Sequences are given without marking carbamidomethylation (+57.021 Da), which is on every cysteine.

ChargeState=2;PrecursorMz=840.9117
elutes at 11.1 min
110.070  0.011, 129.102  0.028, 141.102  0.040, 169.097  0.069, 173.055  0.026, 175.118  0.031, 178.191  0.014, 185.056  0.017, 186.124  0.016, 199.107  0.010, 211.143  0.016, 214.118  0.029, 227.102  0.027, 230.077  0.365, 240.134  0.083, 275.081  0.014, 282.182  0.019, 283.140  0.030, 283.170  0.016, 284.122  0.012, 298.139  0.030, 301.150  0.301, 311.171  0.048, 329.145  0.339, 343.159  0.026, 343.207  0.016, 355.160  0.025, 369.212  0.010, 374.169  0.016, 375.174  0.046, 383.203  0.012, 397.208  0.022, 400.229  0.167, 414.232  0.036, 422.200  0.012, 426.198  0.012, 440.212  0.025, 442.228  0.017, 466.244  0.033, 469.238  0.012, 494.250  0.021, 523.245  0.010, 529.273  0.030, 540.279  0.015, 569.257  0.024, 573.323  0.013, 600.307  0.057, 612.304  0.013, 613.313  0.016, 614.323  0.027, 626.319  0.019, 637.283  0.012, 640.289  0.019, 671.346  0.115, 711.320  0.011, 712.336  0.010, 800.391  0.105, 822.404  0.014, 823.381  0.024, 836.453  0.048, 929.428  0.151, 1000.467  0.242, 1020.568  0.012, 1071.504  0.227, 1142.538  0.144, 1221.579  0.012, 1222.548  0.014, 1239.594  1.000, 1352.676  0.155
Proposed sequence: DGGVLPAAAEEAAEGPAR
Probability correct: 99%
PTMs: none
Theoretical neutral mass: 1679.8115 Da
Explained intensity: 85%
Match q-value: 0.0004
Observed mass: 1679.809 Da
Order not fixed by the main ion series: D1-G2, P16-A17
Assignments: y13 = 1239.59, b3 = 230.08, b4 = 329.15, a4 = 301.15, y10 = 1000.47, y11 = 1071.50, y4 = 400.23, y14 = 1352.68, y9 = 929.43, y12 = 1142.54, y7 = 671.35, y8 = 800.39, int PAA = 240.13, int PA = 169.10, y6 = 600.31, int PAAA = 311.17, int PA-CO = 141.10, a5 = 414.23, y1 = 175.12, y5 = 529.27, int GGV = 214.12, int AAAE = 343.16, b2 = 173.06, int AEGP = 355.16, int PAAAE = 440.21, int PAAAEE = 569.26, int LPA = 282.18, b5 = 442.23, y3 = 343.21, int LP = 211.14, int EGP = 284.12, y13-H2O = 1221.58, y4-NH3 = 383.20

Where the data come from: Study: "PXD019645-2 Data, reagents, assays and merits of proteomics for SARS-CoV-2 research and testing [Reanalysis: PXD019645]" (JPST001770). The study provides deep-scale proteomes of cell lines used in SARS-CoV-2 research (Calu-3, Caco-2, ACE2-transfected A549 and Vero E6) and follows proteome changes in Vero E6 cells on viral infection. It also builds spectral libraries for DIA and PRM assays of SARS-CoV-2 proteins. Digestion enzyme: trypsin. Mass spectrometer used: Orbitrap Fusion Lumos.